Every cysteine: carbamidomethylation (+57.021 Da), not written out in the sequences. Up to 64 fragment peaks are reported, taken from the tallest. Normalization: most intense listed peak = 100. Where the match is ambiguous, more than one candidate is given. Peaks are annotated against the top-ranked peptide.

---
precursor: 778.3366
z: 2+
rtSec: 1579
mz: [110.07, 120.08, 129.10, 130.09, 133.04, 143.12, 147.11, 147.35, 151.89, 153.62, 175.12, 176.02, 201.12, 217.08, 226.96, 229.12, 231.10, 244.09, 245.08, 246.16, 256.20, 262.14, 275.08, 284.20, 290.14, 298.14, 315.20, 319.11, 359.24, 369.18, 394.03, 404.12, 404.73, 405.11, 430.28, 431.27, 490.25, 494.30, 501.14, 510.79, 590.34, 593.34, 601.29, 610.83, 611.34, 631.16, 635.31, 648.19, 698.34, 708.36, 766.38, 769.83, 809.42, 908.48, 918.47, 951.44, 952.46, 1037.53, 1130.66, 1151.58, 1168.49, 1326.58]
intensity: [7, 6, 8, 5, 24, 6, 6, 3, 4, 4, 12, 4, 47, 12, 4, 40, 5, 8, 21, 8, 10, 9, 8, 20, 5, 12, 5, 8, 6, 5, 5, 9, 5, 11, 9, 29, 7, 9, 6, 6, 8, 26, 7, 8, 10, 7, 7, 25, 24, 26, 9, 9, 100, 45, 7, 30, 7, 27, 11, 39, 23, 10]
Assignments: 175.12 is y1, 246.16 is y2, 359.24 is y3, 430.28 is y4, 593.34 is y5, 708.36 is y6, 809.42 is y7, 908.48 is y8, 1037.53 is y9, 1151.58 is y10, 245.08 is b2, 405.11 is b3, 648.19 is b5, 501.14 is b4-H2O, 631.16 is b5-NH3, 217.08 is a2, 769.83 is precursor-NH3^2, 201.12 is int(VT), 229.12 is int(EV), 244.09 is int(NE), 275.08 is int(CN), 404.12 is int(ECN), 133.04 is Imm-C(cam)
First choice: DECNEVTDYAIAR - 99%
Chemical formula: C63H98N18O26S; Error: -2.2 ppm; Matched intensity: 59%; Bonds covered: 11 of 12; From protein: DNA replication licensing factor MCM6 (MCM6, Q14566); Position in protein: 538-550; Order not shown by the fragments: D1-E2

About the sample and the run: The sample was obtained from Homo sapiens. Sample details: run type: fraction series; strain: Hep3B; material: cells; health: hepatocellular carcinoma; method: Q Exactive, data-dependent LC-MS/MS; fraction: fraction 16. The data were collected using HCD fragmentation.